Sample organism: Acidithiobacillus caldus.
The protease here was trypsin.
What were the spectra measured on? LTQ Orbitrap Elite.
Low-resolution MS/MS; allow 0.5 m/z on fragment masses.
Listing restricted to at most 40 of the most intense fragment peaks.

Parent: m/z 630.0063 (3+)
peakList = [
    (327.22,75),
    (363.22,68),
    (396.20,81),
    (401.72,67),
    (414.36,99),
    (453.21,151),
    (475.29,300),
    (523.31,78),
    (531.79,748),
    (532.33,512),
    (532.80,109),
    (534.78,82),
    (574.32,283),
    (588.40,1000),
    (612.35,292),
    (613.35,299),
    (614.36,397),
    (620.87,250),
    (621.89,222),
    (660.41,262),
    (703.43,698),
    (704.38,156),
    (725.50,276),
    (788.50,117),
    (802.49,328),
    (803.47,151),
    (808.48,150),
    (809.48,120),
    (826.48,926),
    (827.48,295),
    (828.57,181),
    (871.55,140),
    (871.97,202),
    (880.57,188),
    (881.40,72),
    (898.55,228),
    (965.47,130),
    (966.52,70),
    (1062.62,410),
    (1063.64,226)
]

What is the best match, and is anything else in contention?
ARQLAGGATPYVEVGRDK
Chance of being right: 99%

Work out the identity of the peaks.
475.29: y4; 574.32: y5; 703.43: y6; 802.49: y7; 401.72: y7^2+; 965.47: y8; 1062.62: y9; 531.79: y9^2+; 725.50: b8; 363.22: b8^2+; 826.48: b9; 871.55: b17^2+; 808.48: b9-H2O; 534.78: b11-H2O^2+; 704.38: y6 isotope; 803.47: y7 isotope; 827.48: b9 isotope; 966.52: y8 isotope; 1063.64: y9 isotope

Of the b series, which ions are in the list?
b8, b9 and b17.

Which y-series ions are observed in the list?
y4, y5, y6, y7, y8 and y9.

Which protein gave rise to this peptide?
DNA-directed RNA polymerase subunit omega (rpoZ, A0A1E7YNV3), residues 27 to 44.